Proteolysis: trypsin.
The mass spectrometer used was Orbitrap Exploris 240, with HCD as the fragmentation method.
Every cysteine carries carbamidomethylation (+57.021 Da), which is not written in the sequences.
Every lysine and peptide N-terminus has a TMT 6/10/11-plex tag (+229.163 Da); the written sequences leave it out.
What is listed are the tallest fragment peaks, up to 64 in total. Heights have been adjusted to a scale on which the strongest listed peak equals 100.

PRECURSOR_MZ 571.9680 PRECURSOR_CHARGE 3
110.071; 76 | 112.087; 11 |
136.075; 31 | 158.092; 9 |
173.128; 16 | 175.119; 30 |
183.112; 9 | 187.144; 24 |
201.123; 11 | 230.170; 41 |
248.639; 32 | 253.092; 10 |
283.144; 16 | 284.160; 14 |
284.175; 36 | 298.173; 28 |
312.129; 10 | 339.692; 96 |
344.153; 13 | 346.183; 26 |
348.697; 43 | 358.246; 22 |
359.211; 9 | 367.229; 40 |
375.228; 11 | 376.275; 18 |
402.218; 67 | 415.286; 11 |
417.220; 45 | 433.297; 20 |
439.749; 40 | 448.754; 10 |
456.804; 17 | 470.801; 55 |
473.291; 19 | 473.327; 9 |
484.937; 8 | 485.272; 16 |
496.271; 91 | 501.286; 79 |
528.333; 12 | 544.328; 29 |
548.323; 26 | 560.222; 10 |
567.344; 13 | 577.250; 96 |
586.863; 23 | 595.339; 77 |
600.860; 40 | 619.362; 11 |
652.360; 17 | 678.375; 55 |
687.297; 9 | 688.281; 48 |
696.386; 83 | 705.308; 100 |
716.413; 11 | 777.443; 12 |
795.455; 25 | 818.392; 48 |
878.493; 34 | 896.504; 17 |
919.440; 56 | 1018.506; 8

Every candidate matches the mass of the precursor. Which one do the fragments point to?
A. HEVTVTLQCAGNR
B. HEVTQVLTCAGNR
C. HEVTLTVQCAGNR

Answer: A
Matched fragment ions of the b and y series: 18 for A, 12 for B and 13 for C.

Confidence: 0.99
Marked peaks: 175.119 (y1), 346.183 (y3), 417.220 (y4), 577.250 (y5), 705.308 (y6), 818.392 (y7), 919.440 (y8), 1018.506 (y9), 367.229 (b1), 496.271 (b2), 248.639 (b2(2+)), 595.339 (b3), 298.173 (b3(2+)), 696.386 (b4), 348.697 (b4(2+)), 795.455 (b5), 896.504 (b6), 448.754 (b6(2+)), 158.092 (y1-NH3), 560.222 (y5-NH3), 688.281 (y6-NH3), 678.375 (b4-H2O), 339.692 (b4-H2O(2+)), 777.443 (b5-H2O), 878.493 (b6-H2O), 439.749 (b6-H2O(2+)), 567.344 (a3), 173.128 (int VT-CO), 183.112 (int VT-H2O), 201.123 (int VT), 110.071 (H immonium), 112.087 (R-NH3 immonium), 230.170 (cleaved tag)